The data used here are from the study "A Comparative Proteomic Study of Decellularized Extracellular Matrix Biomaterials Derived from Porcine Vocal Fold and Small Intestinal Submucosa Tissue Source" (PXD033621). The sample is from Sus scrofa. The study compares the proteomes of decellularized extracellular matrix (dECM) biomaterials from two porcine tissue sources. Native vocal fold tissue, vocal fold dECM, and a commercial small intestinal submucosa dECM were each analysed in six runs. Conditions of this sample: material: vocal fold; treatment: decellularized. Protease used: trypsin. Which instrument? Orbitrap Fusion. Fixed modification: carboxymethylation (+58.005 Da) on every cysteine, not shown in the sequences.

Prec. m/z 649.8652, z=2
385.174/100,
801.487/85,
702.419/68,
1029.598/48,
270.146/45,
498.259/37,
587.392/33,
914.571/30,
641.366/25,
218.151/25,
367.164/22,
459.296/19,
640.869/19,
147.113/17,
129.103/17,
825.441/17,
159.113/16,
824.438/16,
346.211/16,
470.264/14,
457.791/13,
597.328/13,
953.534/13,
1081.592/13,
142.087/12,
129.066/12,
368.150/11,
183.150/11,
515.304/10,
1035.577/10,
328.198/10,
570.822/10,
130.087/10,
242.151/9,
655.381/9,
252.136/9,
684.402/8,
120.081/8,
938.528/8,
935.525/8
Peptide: [Formyl]-LQDLVDKLQAK
ID confidence: 85%
Could also be: none
Elemental formula: C57H99N15O19
Monoisotopic mass: 1297.7242 Da
Precursor error: -6.4 ppm
Explained intensity: 88%
Bonds covered: 10 of 10
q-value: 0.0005
Neutral mass: 1297.716 Da
Order not fixed by the main ion series: none
Explained peaks:
147.113,y(1)
218.151,y(2)
346.211,y(3)
459.296,y(4)
587.392,y(5)
702.419,y(6)
801.487,y(7)
914.571,y(8)
457.791,y(8)++
1029.598,y(9)
515.304,y(9)++
142.087,b(1)
270.146,b(2)
385.174,b(3)
498.259,b(4)
597.328,b(5)
953.534,b(8)
1081.592,b(9)
129.103,y(1)-H2O
130.087,y(1)-NH3
328.198,y(3)-H2O
684.402,y(6)-H2O
570.822,y(10)-NH3++
252.136,b(2)-H2O
367.164,b(3)-H2O
368.150,b(3)-NH3
935.525,b(8)-H2O
242.151,a(2)
470.264,a(4)
640.869,precursor-H2O++
641.366,precursor-NH3++